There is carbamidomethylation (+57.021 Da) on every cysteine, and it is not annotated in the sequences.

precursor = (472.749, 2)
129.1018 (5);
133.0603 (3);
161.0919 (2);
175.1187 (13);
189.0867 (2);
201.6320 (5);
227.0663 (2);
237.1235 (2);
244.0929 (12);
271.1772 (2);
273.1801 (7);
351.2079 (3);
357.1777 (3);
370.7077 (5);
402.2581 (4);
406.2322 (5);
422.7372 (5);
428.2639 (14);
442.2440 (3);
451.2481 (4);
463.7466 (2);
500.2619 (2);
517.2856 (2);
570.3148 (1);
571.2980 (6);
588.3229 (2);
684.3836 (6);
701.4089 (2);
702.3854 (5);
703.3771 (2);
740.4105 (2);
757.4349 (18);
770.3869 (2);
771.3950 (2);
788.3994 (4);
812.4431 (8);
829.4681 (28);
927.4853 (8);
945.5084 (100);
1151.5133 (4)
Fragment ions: y1 +R = 175.1187, y3 +AR = 402.2581, y4 +D = 517.2856, y5 +A = 588.3229, y6 +L = 701.4089, y6++ = 351.2079, y7 +Q = 829.4681, b2 +DQ = 244.0929, b3 +L = 357.1777, b7 = 770.3869, y4-NH3 = 500.2619, y5-H2O = 570.3148, y5-NH3 = 571.2980, y6-NH3 = 684.3836, y7-NH3 = 812.4431, y7-H2O++ = 406.2322, b2-NH3 = 227.0663, p-H2O++ = 463.7466
Assignment: DQLADARR (0.99)
Modifications: none
Monoisotopic mass: 943.4835 Da
Share of listed intensity explained: 34%
Bond coverage: 6 of 7
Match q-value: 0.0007
Precursor neutral mass: 943.483 Da
Order not shown by the fragments: A6-R7

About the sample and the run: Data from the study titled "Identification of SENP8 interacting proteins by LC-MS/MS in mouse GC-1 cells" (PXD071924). Sample: Mus musculus. Sample details: strain: GC-1 spermatogonial cell line; material: cell lysate; extract: anti-Flag immunoprecipitation, in-gel digest. Digestion was done with trypsin. Tandem mass spectra were obtained on Orbitrap Fusion Lumos. The software merged each recognised isotope cluster into one peak at charge 1.